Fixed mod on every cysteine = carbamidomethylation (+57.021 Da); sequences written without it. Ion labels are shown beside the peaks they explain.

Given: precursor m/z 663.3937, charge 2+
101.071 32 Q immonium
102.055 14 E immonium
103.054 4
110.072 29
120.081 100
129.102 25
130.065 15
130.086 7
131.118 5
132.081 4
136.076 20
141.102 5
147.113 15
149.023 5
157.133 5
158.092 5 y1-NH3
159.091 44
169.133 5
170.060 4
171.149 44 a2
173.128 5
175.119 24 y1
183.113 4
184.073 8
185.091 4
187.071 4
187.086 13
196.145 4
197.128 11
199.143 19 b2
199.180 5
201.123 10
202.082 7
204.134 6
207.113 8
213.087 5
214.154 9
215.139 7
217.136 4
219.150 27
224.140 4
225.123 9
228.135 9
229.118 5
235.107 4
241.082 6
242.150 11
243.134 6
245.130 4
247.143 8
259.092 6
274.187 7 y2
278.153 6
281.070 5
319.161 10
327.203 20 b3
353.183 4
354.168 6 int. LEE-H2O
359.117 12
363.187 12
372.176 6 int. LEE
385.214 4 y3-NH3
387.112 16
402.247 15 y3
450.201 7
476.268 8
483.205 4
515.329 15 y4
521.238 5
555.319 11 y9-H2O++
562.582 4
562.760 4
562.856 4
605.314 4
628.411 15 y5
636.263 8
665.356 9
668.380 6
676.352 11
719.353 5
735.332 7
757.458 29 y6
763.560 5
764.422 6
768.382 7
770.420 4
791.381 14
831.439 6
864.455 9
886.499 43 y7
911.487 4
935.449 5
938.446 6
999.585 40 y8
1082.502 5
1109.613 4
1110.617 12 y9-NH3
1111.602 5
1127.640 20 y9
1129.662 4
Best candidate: VVQLEELLQVR (confidence 99%)
Mods: none; Chemical formula: C59H104N16O18; Matched intensity: 34%; Bond coverage: 9 of 10; Observed mass: 1324.773 Da; Stretches of unproven order: none

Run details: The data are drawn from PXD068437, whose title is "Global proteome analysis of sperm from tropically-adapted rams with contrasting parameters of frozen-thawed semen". Sample origin: Ovis aries. Sample conditions: strain: hair sheep. Protease used: trypsin. Tandem mass spectra were obtained on Q Exactive Plus.